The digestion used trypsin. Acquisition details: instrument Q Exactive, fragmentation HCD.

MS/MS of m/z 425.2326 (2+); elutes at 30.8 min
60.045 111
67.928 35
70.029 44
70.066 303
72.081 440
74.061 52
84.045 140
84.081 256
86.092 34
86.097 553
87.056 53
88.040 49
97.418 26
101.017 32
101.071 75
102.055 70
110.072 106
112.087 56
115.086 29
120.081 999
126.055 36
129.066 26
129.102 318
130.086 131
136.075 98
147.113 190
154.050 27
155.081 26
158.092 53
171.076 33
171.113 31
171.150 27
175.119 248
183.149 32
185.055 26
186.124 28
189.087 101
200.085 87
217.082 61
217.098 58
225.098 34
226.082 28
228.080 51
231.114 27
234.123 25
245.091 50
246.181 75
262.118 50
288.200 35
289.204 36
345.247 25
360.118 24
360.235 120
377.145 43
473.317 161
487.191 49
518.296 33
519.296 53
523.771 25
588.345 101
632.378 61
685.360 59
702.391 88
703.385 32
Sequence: FNDLGKR
Match confidence: 0.98
Matched intensity: 48% | Cleavages seen: 5 of 6 | Observed mass: 848.451 Da | Specificity: one end was not made by the enzyme
Fragment annotation: 84.08 K-17 immonium, 86.10 L/I immonium, 87.06 N immonium, 88.04 D immonium, 112.09 R-17 immonium, 120.08 F immonium, 158.09 y1-17, 171.11 LG internal, 175.12 y1, 186.12 GK internal, 234.12 a2, 245.09 b2-17, 262.12 b2, 360.12 b3-17, 360.24 y3, 377.15 b3, 473.32 y4, 588.35 y5, 685.36 y6-17, 702.39 y6